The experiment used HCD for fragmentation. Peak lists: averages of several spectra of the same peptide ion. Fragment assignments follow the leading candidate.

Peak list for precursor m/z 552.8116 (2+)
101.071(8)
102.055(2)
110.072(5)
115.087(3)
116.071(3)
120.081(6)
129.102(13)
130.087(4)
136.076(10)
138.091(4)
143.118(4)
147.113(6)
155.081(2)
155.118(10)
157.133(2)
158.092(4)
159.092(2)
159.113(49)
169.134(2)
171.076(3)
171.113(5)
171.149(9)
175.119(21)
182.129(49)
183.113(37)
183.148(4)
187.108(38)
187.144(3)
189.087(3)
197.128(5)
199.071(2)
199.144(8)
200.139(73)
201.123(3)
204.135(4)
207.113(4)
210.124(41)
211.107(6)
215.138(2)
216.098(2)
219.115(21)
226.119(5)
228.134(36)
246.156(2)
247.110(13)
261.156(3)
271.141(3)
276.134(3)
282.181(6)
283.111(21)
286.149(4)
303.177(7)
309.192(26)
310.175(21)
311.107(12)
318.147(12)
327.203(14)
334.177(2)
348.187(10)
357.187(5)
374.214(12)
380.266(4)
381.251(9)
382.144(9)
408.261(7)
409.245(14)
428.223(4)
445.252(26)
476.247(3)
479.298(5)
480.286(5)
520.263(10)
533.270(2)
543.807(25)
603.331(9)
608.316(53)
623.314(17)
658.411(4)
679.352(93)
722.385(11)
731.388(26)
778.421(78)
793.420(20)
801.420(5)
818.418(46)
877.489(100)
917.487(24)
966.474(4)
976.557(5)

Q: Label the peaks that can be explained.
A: 175.119 = y1+; 246.156 = y2+; 303.177 = y3+; 374.214 = y4+; 445.252 = y5+; 608.316 = y6+; 679.352 = y7+; 778.421 = y8+; 877.489 = y9+; 976.557 = y10+; 228.134 = b2+; 327.203 = b3+; 158.092 = y1-NH3+; 286.149 = y3-NH3+; 357.187 = y4-NH3+; 428.223 = y5-NH3+; 210.124 = b2-H2O+; 211.107 = b2-NH3+; 309.192 = b3-H2O+; 310.175 = b3-NH3+; 408.261 = b4-H2O+; 409.245 = b4-NH3+; 479.298 = b5-H2O+; 480.286 = b5-NH3+; 101.071 = a1+; 200.139 = a2+; 543.807 = prec-H2O++; 143.118 = VA-CO internal; 171.113 = VA internal; 171.149 = VV-CO internal; 199.144 = VV internal; 271.141 = AAGA internal; 334.177 = VAY internal; 136.076 = Y immonium

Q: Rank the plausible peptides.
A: QVVVAYAAGAR
P(correct): 99%
Other possibilities: -

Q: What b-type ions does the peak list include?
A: b2 and b3.

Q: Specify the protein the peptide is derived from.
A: Large ribosomal subunit protein uL4 (rplD, P60723), residues 30 to 40.